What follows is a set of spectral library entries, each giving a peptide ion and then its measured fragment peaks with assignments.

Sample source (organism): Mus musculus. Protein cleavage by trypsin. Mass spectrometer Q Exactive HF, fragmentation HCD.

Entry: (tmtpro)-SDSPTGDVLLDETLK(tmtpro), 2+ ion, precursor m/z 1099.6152
155.250 3
230.171 38
233.182 6
302.820 5
305.216 28 intact tag
354.882 4
354.893 6
365.497 3
371.158 6 internal PTGD
388.290 6
392.249 12 b1+
435.291 3
450.319 3
451.322 80 y1+
453.841 3
470.227 5 internal PTGDV
506.274 4
507.276 100 b2+
529.827 3
564.407 24 y2+
566.314 13 a3+
593.305 3
594.309 54 b3+
665.457 32 y3+
716.745 4
735.232 3
776.489 5 y4-H2O+
792.410 17 b5+
794.500 36 y4+
909.529 27 y5+
941.532 3
946.444 4 b7-H2O+
963.458 3
964.461 97 b7+
1003.394 3
1022.610 31 y6+
1063.530 39 b8+
1085.901 3
1090.604 6 parent-H2O++
1120.887 3
1135.693 14 y7+
1175.612 4
1176.614 40 b9+
1226.581 3
1234.766 18 y8+
1289.700 11 b10+
1359.834 3
1404.726 36 b11+
1406.816 5 y10+
1419.556 5
1444.856 5
1533.765 14 b12+
1604.914 13 y12+
1610.834 3
1691.943 10 y13+
1719.889 4
1731.292 4
1806.974 5 y14+
1813.937 4
1893.989 4
1977.091 3
2023.074 4
2041.098 4
2042.085 9
Probability correct: 99%

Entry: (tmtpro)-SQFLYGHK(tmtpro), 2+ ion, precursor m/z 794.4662
107.883 7
135.233 8
150.808 7
155.242 8
175.120 8
180.046 7
185.830 7
200.656 7
207.061 7
210.810 7
233.187 13
264.388 7
265.232 7
302.536 7
302.833 27
337.454 8
356.084 10
356.095 14
356.110 12
392.253 9 b1+
437.491 8
441.738 11
451.327 33 y1+
491.318 8
520.312 9 b2+
550.326 8
588.385 14 y2+
639.388 28 a3+
645.406 28 y3+
667.380 30 b3+
677.247 9
684.385 9
780.466 41 b4+
808.470 10 y4+
827.653 9
852.139 11
943.529 13 b5+
976.469 12
1000.548 10 b6+
1155.619 9
1265.637 11
1408.776 13
1424.362 15
1424.455 14
1426.787 100
1616.687 9
Probability correct: 99%

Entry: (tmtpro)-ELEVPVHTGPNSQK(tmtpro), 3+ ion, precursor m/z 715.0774
110.072 100 imm(H)
169.135 10 internal VP-CO
193.110 3
195.089 4
197.130 3 internal VP
210.088 9
212.104 3 internal PN
230.171 14
232.179 3
233.182 3
234.100 3
238.083 7
239.115 10 internal HT
265.131 2
302.833 3
305.216 19 intact tag
334.189 6 internal PVH
355.677 3
388.290 19
406.265 6 a1+
434.260 26 b1+
451.322 36 y1+
541.328 3
547.344 15 b2+
554.823 7 b7++
562.356 3 y2-NH3+
577.818 7 y8-H2O++
579.383 11 y2+
580.366 3
586.824 7 y8++
596.341 2 b8-H2O++
624.851 4 b9-H2O++
648.393 10 a3+
666.414 19 y3+
670.388 3
675.386 5
676.388 85 b3+
684.886 3 y10++
707.890 2
709.071 3 parent-H2O+++
747.463 7 a4+
757.449 3 b4-H2O+
774.453 9
775.457 99 b4+
780.459 9 y4+
809.472 2
872.510 19 b5+
877.512 26 y5+
881.462 2
917.507 3 y6-NH3+
918.449 2
934.533 28 y6+
943.582 7 a6+
970.578 3
971.579 50 b6+
994.047 3
1017.519 2
1035.582 20 y7+
1172.639 3 y8+
1213.646 2
1273.656 2
1275.652 3
1368.763 6 y10+
1422.737 6
Probability correct: 99%

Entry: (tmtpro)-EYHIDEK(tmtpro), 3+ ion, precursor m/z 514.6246
110.072 100 imm(H)
136.077 6 imm(Y)
166.062 1
175.120 3
223.157 3 internal HI-CO
229.119 1 internal ID
230.171 6
233.181 3
251.152 2 internal HI
273.136 4 internal YH-CO
285.136 2
301.131 7 internal YH
302.822 1
305.215 8 intact tag
313.131 1
345.701 1
353.698 18
367.695 16 b3++
388.290 4
406.264 5 a1+
414.215 1 internal YHI
433.256 3
434.259 42 b1+
451.322 13 y1+
473.273 2 y5++
481.751 7 b5++
529.243 1 internal YHID
562.355 3 y2-H2O+
569.329 14 a2+
574.333 1
575.338 1
580.366 16 y2+
596.322 3
597.324 67 b2+
687.421 1
688.421 4
693.872 1
695.394 28 y3+
706.388 10 a3+
734.384 17 b3+
808.478 11 y4+
962.495 3 b5+
Probability correct: 99%

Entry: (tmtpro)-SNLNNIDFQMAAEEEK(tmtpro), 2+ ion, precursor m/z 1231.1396
100.829 10
103.914 9
105.285 9
107.686 9
107.907 9
118.857 12
121.939 9
138.601 9
174.303 10
187.395 9
213.503 8
221.894 8
223.295 10
230.171 69
277.039 9
281.933 11
295.488 9
305.216 23 intact tag
355.082 12
355.093 21
355.107 14
355.125 9
364.253 38 a1+
392.248 61 b1+
400.692 10
410.109 11
416.434 10
444.233 12
451.323 100 y1+
478.298 11 a2+
492.294 11
494.833 10
506.293 82 b2+
513.151 11
557.956 11
580.365 20 y2+
591.382 46 a3+
619.378 40 b3+
636.996 11
704.443 10
709.408 20 y3+
733.423 56 b4+
785.798 12
819.468 18 a5+
831.260 11
838.455 20 y4+
847.464 93 b5+
909.489 16 y5+
923.877 11
960.549 38 b6+
980.527 43 y6+
1058.552 17 b7-NH3+
1075.575 49 b7+
1111.570 22 y7+
1151.533 12
1271.051 11
1312.935 11
1350.708 34 b9+
1420.353 20
1420.445 19
1988.048 14
2014.053 13
2029.353 13
Probability correct: 99%